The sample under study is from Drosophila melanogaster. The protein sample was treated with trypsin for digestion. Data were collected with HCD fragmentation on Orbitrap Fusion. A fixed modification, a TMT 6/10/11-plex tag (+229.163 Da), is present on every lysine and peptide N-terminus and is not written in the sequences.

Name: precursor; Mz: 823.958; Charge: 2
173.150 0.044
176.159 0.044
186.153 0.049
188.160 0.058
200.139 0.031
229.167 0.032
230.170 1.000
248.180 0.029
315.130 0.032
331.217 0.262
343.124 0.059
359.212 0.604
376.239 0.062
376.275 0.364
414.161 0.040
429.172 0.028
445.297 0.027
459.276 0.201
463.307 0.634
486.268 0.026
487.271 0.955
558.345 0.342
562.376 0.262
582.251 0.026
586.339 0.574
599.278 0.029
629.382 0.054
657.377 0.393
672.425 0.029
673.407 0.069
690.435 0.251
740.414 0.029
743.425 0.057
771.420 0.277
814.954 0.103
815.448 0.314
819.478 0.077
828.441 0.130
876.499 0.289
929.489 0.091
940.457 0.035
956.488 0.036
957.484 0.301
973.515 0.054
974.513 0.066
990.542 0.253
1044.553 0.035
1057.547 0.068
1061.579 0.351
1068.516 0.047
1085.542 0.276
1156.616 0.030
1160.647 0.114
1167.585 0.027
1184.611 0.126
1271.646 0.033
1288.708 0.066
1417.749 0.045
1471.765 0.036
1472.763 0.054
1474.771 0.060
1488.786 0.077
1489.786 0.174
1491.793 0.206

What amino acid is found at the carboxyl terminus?
Lysine, symbol K.

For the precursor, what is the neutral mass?
1645.901 Da. Working: subtract the proton mass 1.00728 from the m/z, then multiply by 2.

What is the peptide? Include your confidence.
EQVANGEQVSK (99%)

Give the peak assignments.
- y1, 376.275
- y2, 463.307
- y3, 562.376
- y4, 690.435
- y5, 819.478
- y6, 876.499
- y7, 990.542
- y8, 1061.579
- y9, 1160.647
- y10, 1288.708
- b1, 359.212
- b2, 487.271
- b3, 586.339
- b4, 657.377
- b5, 771.420
- b6, 828.441
- b7, 957.484
- b8, 1085.542
- b9, 1184.611
- b10, 1271.646
- y2-H2O, 445.297
- y4-H2O, 672.425
- y4-NH3, 673.407
- y7-NH3, 973.515
- y8-NH3, 1044.553
- b7-NH3, 940.457
- b8-NH3, 1068.516
- b9-NH3, 1167.585
- a1, 331.217
- a2, 459.276
- a3, 558.345
- a4, 629.382
- a5, 743.425
- a7, 929.489
- a8, 1057.547
- a9, 1156.616
- p-H2O^2+, 814.954
- p-NH3^2+, 815.448
- int. GEQ, 315.130
- int. NGEQ, 429.172
- cleaved tag, 230.170
- y7-NH3 13C, 974.513

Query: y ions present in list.
y1, y2, y3, y4, y5, y6, y7, y8, y9 and y10.